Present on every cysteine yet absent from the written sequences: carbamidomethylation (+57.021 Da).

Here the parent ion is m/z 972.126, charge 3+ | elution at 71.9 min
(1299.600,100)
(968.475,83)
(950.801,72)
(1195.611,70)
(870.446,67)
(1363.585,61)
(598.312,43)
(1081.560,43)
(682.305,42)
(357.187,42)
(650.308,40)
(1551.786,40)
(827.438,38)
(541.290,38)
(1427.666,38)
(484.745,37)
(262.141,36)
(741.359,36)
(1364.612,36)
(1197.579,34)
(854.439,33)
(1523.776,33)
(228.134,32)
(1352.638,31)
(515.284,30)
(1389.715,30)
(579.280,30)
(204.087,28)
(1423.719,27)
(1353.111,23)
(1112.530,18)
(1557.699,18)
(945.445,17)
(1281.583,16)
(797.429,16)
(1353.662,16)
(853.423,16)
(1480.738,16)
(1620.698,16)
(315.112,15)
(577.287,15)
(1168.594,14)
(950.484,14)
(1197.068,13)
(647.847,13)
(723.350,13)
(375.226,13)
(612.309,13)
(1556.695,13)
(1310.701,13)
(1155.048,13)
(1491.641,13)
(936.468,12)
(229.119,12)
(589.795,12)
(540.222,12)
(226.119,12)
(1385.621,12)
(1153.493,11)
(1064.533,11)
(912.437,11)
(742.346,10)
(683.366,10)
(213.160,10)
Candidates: no reliable match
Neutral mass: 2913.356 Da

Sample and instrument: Sample organism: Dreissena polymorpha. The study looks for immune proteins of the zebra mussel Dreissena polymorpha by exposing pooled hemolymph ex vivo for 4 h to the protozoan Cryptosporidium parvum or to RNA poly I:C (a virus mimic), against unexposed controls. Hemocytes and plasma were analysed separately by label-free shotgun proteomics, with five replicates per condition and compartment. For digestion, trypsin was used. The measurements were made on Q Exactive HF.